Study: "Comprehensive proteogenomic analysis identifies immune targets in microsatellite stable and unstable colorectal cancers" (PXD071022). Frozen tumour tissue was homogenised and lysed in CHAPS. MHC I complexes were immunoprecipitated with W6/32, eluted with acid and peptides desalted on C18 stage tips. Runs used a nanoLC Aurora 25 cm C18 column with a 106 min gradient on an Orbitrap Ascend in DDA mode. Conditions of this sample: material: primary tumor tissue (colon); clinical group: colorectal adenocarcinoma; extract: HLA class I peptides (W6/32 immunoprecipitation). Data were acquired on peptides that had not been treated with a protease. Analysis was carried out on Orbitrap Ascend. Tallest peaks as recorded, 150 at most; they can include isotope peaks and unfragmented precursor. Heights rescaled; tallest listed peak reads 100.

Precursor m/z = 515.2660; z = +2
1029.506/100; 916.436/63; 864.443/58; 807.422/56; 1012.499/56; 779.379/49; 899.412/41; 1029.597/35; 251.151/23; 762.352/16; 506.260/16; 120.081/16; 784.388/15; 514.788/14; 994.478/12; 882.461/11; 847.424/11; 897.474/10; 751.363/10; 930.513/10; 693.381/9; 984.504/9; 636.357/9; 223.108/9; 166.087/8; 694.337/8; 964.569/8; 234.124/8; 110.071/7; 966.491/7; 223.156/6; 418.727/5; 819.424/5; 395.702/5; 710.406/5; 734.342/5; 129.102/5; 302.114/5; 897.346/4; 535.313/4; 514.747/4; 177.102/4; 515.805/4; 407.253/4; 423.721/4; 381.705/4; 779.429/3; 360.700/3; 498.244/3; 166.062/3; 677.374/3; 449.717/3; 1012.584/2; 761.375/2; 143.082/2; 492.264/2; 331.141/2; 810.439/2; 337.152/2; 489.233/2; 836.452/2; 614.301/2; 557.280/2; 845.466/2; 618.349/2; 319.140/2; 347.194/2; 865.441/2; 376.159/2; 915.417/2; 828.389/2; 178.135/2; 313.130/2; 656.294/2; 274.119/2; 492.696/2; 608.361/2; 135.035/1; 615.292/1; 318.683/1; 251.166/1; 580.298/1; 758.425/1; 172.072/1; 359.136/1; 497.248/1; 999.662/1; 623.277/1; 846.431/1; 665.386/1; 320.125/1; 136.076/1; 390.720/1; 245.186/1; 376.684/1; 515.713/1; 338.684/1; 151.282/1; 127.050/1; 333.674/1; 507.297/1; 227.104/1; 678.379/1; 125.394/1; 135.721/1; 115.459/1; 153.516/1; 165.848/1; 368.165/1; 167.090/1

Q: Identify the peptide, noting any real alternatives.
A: LHRQTGNGF - very strong, 99%

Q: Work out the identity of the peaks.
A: 166.087 y1, 223.108 y2, 337.152 y3, 623.277 y6, 779.379 y7, 916.436 y8, 251.151 b2, 407.253 b3, 535.313 b4, 636.357 b5, 318.683 b5^2, 693.381 b6, 347.194 b6^2, 807.422 b7, 864.443 b8, 319.140 y3-H2O, 320.125 y3-NH3, 761.375 y7-H2O, 762.352 y7-NH3, 899.412 y8-NH3, 449.717 y8-H2O^2, 618.349 b5-H2O, 338.684 b6-NH3^2, 395.702 b7-NH3^2, 846.431 b8-H2O, 847.424 b8-NH3, 423.721 b8-H2O^2, 223.156 a2, 608.361 a5, 665.386 a6, 779.429 a7, 836.452 a8, 506.260 precursor-H2O^2, 172.072 internal GN, 110.071 immonium H, 120.081 immonium F, 167.090 y1 isotope, 865.441 b8 isotope

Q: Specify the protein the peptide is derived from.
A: Laminin subunit gamma-2 (LAMC2, Q13753), residues 43 to 51.